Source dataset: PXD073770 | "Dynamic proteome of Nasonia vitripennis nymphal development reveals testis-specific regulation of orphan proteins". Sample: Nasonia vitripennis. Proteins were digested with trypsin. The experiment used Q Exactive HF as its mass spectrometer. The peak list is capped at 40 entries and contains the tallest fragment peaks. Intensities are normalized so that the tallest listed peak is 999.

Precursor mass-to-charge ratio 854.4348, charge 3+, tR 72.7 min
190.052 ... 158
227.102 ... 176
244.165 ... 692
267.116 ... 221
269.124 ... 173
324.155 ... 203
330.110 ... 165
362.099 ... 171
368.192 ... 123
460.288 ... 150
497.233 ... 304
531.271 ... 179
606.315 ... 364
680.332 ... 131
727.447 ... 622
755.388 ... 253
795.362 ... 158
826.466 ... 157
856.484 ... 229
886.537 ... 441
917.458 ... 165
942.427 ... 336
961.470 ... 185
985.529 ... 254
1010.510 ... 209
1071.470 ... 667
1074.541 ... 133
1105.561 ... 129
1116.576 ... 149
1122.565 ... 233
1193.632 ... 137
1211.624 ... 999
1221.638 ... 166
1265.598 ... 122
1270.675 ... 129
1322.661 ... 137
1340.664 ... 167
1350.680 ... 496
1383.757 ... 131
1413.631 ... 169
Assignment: RPDSWIVPGGGVEPEEEPAVTALR
P(correct): 0.90
Modified residues: none; Chemical formula: C113H177N31O37; Monoisotopic mass: 2560.2922 Da; Precursor mass error: -3.7 ppm; Bond coverage: 8 of 23; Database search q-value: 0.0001; Protein: diphosphoinositol-polyphosphate diphosphatase (100115583, A0A7M7HB94); Protein's organism: Nasonia vitripennis; Precursor neutral mass: 2560.283 Da
Peak assignments:
m/z 227.10: internal EP
m/z 269.12: internal PGGG
m/z 368.19: internal PGGGV
m/z 460.29: y4
m/z 497.23: internal PGGGVE
m/z 606.32: y11 2+
m/z 727.45: y7
m/z 755.39: b6
m/z 856.48: y8
m/z 985.53: y9
m/z 1122.57: b11
m/z 1193.63: a12
m/z 1211.62: y11
m/z 1221.64: b12
m/z 1322.66: y12-H2O
m/z 1340.66: y12
m/z 1350.68: b13